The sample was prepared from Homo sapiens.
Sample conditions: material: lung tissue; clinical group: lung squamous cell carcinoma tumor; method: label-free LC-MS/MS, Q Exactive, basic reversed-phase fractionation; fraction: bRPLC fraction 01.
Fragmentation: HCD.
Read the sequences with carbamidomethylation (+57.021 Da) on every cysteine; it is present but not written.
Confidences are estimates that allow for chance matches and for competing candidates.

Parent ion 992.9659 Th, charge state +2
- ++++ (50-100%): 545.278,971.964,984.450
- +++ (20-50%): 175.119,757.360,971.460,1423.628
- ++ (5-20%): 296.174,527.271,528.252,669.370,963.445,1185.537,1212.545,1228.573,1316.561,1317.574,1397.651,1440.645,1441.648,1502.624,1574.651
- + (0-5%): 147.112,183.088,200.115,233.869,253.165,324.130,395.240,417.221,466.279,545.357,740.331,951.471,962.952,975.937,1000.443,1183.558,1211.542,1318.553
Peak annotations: 175.119 y_1 +R; 417.221 y_4 +GGQ; 545.278 y_5 +Q; 757.360 y_7 +PD; 1000.443 y_9 +NE; 1185.537 y_11 +GQ; 1316.561 y_12 +M; 1502.624 y_14 +GE; 200.115 b_1 +[Carbamyl]-R; 669.370 b_6; 1228.573 b_11; 1440.645 b_13 +PD; 528.252 y_5-NH3; 740.331 y_7-NH3; 296.174 b_2-NH3; 395.240 b_3-NH3; 466.279 b_4-NH3; 1211.542 b_11-NH3; 1423.628 b_13-NH3; 984.450 prec-NH3++; 1441.648 b_13 isotope
Peptide matches:
1. [Carbamyl]-RLVAGEMGQNEPDQGGQR - 99%
Modifications: carbamylation on the N-terminus
Elemental formula: C78H129N29O30S
Share of listed intensity explained: 63%
Order not shown by the fragments: L2-A4, G5-E6, G8-Q9, N10-E11, P12-D13, G15-Q17